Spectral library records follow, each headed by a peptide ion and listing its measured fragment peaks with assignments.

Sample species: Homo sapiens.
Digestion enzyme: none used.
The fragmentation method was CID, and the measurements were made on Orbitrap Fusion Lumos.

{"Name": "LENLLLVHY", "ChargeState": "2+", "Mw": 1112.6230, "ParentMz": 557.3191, "MZ": [151.075, 178.245, 178.249, 178.259, 215.139, 243.134, 260.161, 319.140, 357.178, 390.279, 418.209, 421.208, 453.235, 466.783, 470.261, 531.293, 539.159, 539.304, 566.318, 578.265, 583.346, 644.378, 696.431, 757.461, 778.472, 795.500, 853.442, 871.505, 931.433, 932.556, 966.527], "int": [9, 4, 9, 100, 1, 4, 3, 7, 2, 3, 6, 3, 1, 2, 4, 10, 1, 1, 2, 1, 5, 9, 3, 2, 3, 2, 5, 12, 3, 3, 6], "label": ["", "", "", "", "a2", "b2", "", "y2", "b3", "", "y3", "", "b4-NH3", "b8²⁺", "b4", "y4", "", "", "b5-NH3", "", "b5", "y5", "b6", "y6", "b7-NH3", "b7", "", "y7", "", "b8", ""]}
Match confidence: 99%

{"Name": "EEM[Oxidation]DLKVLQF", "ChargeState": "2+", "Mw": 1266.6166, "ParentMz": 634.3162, "MZ": [178.260, 242.150, 276.134, 277.118, 294.144, 407.227, 422.199, 449.273, 467.284, 469.313, 478.739, 503.144, 506.296, 534.746, 537.776, 542.770, 543.274, 544.796, 551.775, 574.456, 576.429, 578.035, 585.711, 588.235, 595.225, 598.388, 599.143, 605.805, 606.380, 613.610, 615.347, 615.689, 615.967, 616.040, 616.229, 616.336, 616.499, 616.676, 617.282, 617.365, 617.826, 618.114, 619.674, 649.189, 652.582, 656.882, 660.438, 665.032, 671.407, 674.205, 680.530, 688.048, 744.322, 762.335, 769.648, 769.898, 843.393, 861.406, 956.477, 974.468, 1009.539, 1068.484, 1084.537, 1103.548], "int": [100, 6, 23, 9, 26, 7, 6, 6, 17, 45, 28, 55, 21, 8, 6, 18, 19, 7, 36, 6, 5, 6, 7, 14, 6, 6, 5, 6, 22, 7, 6, 6, 15, 7, 74, 18, 6, 7, 7, 8, 8, 7, 6, 6, 7, 8, 5, 6, 15, 6, 5, 5, 6, 6, 8, 7, 50, 7, 43, 33, 7, 6, 41, 6], "label": ["", "int. LQ", "y2-H2O", "y2-NH3", "y2", "y3", "b7-H2O²⁺", "", "", "int. KVLQ", "b8-H2O²⁺", "b4-H2O", "y4", "", "", "b9-H2O²⁺", "b9-H2O²⁺ 13C", "", "b9²⁺", "", "", "", "", "", "", "", "", "", "", "", "", "", "", "", "b5-H2O", "", "", "", "", "y5-NH3", "", "", "", "", "", "", "", "", "", "", "", "", "b6-H2O", "b6", "", "", "b7-H2O", "b7", "b8-H2O", "", "y8", "", "b9-H2O", ""]}
Match confidence: 99%

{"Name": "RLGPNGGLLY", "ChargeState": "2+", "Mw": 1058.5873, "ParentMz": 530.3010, "MZ": [151.074, 165.055, 178.249, 178.259, 182.082, 188.071, 205.098, 270.193, 295.166, 327.214, 341.218, 346.199, 354.712, 360.711, 369.225, 374.218, 374.709, 383.223, 403.258, 408.250, 415.256, 417.254, 422.245, 425.768, 430.760, 431.252, 439.765, 498.788, 499.278, 507.301, 512.294, 512.784, 513.251, 538.312, 543.326, 595.332, 652.354, 713.363, 720.417, 733.388, 748.412, 765.439, 790.411, 855.470, 861.497, 878.523], "int": [1, 6, 1, 22, 23, 1, 1, 3, 27, 2, 2, 2, 4, 1, 1, 1, 5, 10, 1, 1, 3, 8, 2, 14, 15, 47, 90, 2, 1, 2, 3, 10, 7, 4, 3, 2, 5, 1, 2, 2, 9, 81, 5, 4, 5, 100], "label": ["", "", "", "", "y1", "", "", "b2", "y2", "b3", "int. GGLL", "", "", "", "", "b8-H2O²⁺", "b8-NH3²⁺", "b8²⁺", "", "y3", "", "", "", "", "b9-H2O²⁺", "b9-NH3²⁺", "b9²⁺", "", "", "", "", "", "", "b5", "", "b6", "b7", "", "", "y7", "b8-NH3", "b8", "y8", "", "b9-NH3", "b9"]}
Match confidence: 99%